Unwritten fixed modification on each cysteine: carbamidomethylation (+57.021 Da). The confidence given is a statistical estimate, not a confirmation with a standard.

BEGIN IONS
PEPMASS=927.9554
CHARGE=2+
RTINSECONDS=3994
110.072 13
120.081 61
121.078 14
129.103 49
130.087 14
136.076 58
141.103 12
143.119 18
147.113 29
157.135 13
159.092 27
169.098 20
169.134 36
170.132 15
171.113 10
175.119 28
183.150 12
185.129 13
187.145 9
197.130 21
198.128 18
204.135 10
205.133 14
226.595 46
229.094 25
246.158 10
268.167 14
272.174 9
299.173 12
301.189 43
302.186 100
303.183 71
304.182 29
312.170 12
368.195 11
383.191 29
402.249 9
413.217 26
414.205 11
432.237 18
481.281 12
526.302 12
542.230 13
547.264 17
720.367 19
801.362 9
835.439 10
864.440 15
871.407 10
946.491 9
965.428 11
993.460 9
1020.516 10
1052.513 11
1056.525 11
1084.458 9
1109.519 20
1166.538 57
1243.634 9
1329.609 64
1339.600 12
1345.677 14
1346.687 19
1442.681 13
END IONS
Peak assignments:
1329.609: y11
120.081: immonium F
136.076: immonium Y
1166.538: y10
175.119: y1
159.092: immonium W
413.217: b4
1109.519: y9
432.237: y3
547.264: y4
185.129: b2
157.135: a2
1442.681: y12
299.173: b3
526.302: b5
1052.513: y8
871.407: y15 2+
246.158: y2
Proposed peptide: LANNIYGGMQFVDWAR (99%)
Mods: none | Elemental formula: C84H123N23O23S | Error: +4.3 ppm | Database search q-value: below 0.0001

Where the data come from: Sample from Arabidopsis thaliana. The sample: strain: Col-0; genotype: wild type; treatment: 15N metabolic labelling. The protease here was trypsin. Instrument = Orbitrap Exploris 240; fragmentation = HCD.